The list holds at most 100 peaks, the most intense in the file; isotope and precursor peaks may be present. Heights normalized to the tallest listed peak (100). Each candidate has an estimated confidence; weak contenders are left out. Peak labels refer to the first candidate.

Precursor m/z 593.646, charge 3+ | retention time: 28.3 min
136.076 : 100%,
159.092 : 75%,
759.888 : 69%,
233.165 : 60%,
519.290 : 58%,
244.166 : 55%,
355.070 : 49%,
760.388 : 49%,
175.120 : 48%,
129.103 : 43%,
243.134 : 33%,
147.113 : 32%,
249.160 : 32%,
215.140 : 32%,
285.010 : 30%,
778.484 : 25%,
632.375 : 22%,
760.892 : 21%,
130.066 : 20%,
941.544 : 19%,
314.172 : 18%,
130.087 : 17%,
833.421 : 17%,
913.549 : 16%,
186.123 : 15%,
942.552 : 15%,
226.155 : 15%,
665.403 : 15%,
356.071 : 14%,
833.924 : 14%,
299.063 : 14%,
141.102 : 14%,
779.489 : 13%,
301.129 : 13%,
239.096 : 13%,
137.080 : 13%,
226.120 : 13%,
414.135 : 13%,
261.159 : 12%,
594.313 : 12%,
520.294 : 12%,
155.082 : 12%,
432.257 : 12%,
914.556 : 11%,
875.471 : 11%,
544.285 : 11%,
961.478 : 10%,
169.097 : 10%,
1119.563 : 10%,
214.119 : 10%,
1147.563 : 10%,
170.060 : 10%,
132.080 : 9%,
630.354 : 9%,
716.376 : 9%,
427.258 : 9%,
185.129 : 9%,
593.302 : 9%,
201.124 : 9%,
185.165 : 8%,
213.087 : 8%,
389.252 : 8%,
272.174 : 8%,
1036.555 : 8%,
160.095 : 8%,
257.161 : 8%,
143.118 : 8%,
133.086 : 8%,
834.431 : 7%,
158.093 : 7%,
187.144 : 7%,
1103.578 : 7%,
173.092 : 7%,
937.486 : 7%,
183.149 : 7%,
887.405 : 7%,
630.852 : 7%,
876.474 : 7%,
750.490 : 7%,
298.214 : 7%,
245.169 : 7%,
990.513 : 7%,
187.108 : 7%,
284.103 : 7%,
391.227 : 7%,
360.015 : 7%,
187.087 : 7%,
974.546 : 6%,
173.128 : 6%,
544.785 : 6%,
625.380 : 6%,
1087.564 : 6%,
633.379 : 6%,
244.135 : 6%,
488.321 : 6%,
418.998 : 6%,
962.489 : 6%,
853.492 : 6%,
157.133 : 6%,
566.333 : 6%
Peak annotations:
- 175.120: y1+ +R
- 432.257: y4+ +SAV
- 519.290: y5+ +S
- 632.375: y6+ +I
- 875.471: y8+ +GW
- 974.546: y9+ +V
- 1103.578: y10+ +E
- 630.354: y11++ +R
- 716.376: y13++ +GD
- 759.888: y14++ +S
- 833.421: y15++ +F
- 261.159: b2+ +LF
- 961.478: b9+
- 1147.563: b10+ +W
- 158.093: y1-NH3+
- 257.161: y2-NH3+
- 233.165: a2+
- 1119.563: a10+
- 159.092: immonium W
- 160.095: immonium W 13C
- 520.294: y5+ 13C
- 630.852: y11++ 13C
- 633.379: y6+ 13C
- 760.388: y14++ 13C
- 760.892: y14++ 13C2
- 833.924: y15++ 13C
- 834.431: y15++ 13C2
- 876.474: y8+ 13C
- 962.489: b9+ 13C
Sequence: LFSGDREVGWISSAVR
Confidence: 99%
Modified residues: none | Chemical formula: C79H123N23O24 | Matched intensity: 37% | Backbone bonds with an ion: 12 of 15 | From protein: Putative Aminomethyltransferase, glycine cleavage system T protein (NITMOv2_0944, A0A0K2G8U3) | Residues whose order the peaks leave open: G4-D5, S13-V15

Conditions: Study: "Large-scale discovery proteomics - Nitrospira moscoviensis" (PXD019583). The sample was obtained from Nitrospira moscoviensis. Experimental condition: strain: M-1; genome: NZ_CP011801.1; material: cells; medium: NOB mineral salts medium with nitrite; setting: membrane bioreactor, steady state; extract: membrane protein fraction (DDM solubilised). Proteins were subjected to digestion with trypsin. The mass spectrometer used for acquisition was Q Exactive.